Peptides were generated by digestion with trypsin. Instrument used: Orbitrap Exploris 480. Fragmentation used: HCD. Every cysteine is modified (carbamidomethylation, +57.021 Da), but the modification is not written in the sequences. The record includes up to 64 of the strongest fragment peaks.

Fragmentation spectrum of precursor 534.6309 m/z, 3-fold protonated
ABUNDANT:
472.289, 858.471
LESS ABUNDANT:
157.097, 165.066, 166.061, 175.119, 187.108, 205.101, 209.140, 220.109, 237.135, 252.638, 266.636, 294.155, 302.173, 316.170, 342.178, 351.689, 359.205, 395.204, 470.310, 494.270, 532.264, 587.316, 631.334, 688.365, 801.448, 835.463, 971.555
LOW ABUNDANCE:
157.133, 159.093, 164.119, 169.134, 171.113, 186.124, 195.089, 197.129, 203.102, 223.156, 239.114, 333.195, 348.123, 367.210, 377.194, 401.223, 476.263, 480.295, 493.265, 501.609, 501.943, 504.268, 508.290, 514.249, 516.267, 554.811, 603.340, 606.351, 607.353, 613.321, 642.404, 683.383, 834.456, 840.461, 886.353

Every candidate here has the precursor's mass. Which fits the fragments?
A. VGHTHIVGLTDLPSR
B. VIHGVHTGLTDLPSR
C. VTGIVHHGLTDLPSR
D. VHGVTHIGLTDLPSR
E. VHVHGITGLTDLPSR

Choice D, VHGVTHIGLTDLPSR.

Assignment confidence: 0.99
Explained peaks:
* 157.10 = GV internal
* 171.11 = IG internal
* 175.12 = y1
* 195.09 = HG internal
* 209.14 = a2
* 237.14 = b2
* 239.11 = TH internal
* 294.16 = b3
* 316.17 = b6++
* 342.18 = y3-NH3
* 359.21 = y3
* 395.20 = HGVT internal
* 401.22 = b8++
* 472.29 = y4
* 476.26 = b5-H2O
* 494.27 = b5
* 501.61 = y14+++
* 501.94 = y14+++ M+1
* 508.29 = b10++
* 554.81 = y10++
* 587.32 = y5
* 603.34 = a6
* 613.32 = b6-H2O
* 631.33 = b6
* 683.38 = y13++
* 688.37 = y6
* 801.45 = precursor++
* 840.46 = y8-H2O
* 858.47 = y8
* 971.56 = y9